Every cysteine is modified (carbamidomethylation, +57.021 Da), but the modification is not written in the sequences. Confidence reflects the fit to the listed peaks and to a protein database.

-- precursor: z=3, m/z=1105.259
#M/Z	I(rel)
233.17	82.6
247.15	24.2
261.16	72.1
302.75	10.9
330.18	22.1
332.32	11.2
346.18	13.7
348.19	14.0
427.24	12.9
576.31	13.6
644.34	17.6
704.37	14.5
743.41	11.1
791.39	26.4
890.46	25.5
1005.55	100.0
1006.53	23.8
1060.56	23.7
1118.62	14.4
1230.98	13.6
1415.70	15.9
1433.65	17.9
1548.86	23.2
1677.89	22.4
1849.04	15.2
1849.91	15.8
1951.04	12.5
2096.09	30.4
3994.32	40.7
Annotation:
576.31: y10^2+
1548.86: y14
1677.89: y15 +E
2096.09: y19
261.16: b2 +FL
348.19: b3 +S
330.18: b3-18
233.17: a2
Best match: FLSQPFTVAQVFTGIEGQLVDLKETIASFK (confidence 60%) / none of these (confidence 40%)
Measured neutral mass: 3312.755 Da

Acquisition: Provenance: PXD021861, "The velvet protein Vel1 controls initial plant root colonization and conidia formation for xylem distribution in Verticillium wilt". Organism: Verticillium dahliae JR2. Recorded for this sample: strain: JR2; material: mycelium; medium: potato dextrose medium; time: 72 h growth; extract: GFP-Trap affinity pull-down. Protease for the digest: trypsin. Data acquired on Q Exactive HF. The peak lists were processed by MaxQuant, which moves fragments of known charge to their 1+ m/z.